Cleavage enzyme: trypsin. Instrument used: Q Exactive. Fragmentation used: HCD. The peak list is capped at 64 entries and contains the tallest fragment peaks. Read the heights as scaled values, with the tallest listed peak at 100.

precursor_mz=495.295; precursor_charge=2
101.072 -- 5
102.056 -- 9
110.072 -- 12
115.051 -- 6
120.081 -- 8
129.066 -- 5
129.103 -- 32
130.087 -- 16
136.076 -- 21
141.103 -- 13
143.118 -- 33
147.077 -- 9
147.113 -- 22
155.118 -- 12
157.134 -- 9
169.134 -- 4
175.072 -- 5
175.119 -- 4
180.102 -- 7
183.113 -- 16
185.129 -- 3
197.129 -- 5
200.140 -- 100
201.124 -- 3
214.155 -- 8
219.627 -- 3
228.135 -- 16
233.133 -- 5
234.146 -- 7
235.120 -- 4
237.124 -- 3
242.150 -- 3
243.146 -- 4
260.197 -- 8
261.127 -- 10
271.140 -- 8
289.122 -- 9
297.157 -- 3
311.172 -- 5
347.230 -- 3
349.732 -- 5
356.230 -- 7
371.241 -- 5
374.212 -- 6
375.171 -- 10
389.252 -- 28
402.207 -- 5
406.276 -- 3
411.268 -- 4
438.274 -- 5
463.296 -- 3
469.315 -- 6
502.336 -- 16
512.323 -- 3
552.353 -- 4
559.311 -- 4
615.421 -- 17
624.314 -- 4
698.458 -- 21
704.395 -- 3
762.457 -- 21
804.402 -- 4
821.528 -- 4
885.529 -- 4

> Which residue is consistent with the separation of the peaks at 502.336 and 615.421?
The residue matching the gap of 113.085 is leucine or isoleucine (L/I), residue mass 113.084.

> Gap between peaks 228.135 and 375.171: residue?
The gap comes to 147.036. The residue that fits is methionine (M) with oxidation, residue mass 147.035.

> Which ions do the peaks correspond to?
147.113 (y1) | 389.252 (y2) | 502.336 (y3) | 615.421 (y4) | 762.457 (y5) | 438.274 (y6 2+) | 228.135 (b2) | 375.171 (b3) | 129.103 (y1-H2O) | 130.087 (y1-NH3) | 371.241 (y2-H2O) | 698.458 (y5-CH4SO) | 406.276 (y6-CH4SO 2+) | 311.172 (b3-CH4SO) | 200.140 (a2) | 463.296 (p-CH4SO 2+) | 374.212 (int. IM(ox)L) | 469.315 (int. LLK(gg))

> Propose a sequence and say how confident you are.
NIM(ox)LLK(gg)K, 0.99

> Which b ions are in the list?
b2 and b3.